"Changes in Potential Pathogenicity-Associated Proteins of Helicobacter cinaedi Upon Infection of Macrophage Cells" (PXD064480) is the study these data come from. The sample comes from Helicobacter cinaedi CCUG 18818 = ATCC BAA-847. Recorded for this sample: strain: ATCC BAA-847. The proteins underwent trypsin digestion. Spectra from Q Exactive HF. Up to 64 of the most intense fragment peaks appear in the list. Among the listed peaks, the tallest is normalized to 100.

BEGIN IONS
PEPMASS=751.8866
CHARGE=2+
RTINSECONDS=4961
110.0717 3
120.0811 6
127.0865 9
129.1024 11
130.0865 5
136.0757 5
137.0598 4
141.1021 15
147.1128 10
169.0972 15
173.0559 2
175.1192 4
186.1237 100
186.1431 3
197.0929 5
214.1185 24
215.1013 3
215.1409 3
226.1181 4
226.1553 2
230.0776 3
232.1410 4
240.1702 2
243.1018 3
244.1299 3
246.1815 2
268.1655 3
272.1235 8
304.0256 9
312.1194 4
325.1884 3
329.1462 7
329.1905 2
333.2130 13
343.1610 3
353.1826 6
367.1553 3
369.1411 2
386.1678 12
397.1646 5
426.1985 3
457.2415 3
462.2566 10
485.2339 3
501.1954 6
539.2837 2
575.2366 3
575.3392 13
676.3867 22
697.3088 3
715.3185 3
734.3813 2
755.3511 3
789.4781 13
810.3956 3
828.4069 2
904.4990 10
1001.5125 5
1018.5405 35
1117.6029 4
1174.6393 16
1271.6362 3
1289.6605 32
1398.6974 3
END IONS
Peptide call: NVDGVNDITLESVK (prob. 99%)
Mods: none | Formula: C63H107N17O25 | Theoretical neutral mass: 1501.7624 Da | Explained intensity: 73% | Bonds covered: 12 of 13 | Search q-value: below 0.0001 | Taxon: Helicobacter cinaedi | Precursor neutral mass: 1501.759 Da
Peak labels: 147.11 (y(1)), 246.18 (y(2)), 333.21 (y(3)), 462.26 (y(4)), 575.34 (y(5)), 676.39 (y(6)), 789.48 (y(7)), 904.50 (y(8)), 1018.54 (y(9)), 1117.60 (y(10)), 1174.64 (y(11)), 1289.66 (y(12)), 214.12 (b(2)), 329.15 (b(3)), 386.17 (b(4)), 485.23 (b(5)), 129.10 (y(1)-H2O), 130.09 (y(1)-NH3), 1001.51 (y(9)-NH3), 1271.64 (y(12)-H2O), 197.09 (b(2)-NH3), 312.12 (b(3)-NH3), 369.14 (b(4)-NH3), 186.12 (a(2)), 457.24 (a(5)), 173.06 (int. DG), 215.10 (int. VD), 215.14 (int. IT), 230.08 (int. ND), 272.12 (int. VDG), 343.16 (int. NDI)